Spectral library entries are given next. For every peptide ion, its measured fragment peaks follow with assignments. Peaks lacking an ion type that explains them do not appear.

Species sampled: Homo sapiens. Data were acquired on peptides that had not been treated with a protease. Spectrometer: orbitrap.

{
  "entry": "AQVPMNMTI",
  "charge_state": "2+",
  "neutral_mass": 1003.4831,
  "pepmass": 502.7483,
  "peaks": [[132.102, 297, "y1"], [183.077, 339, "b2-NH3"], [200.103, 999, "b2"], [215.138, 64, "y2-H2O"], [233.150, 221, "y2"], [299.172, 122, "b3"], [343.144, 715, "int(PMN)"], [442.213, 60, "int(VPMN)"], [474.185, 180, "int(PMNM)"], [641.308, 66, "b6"]]
}
Reliability: 0.99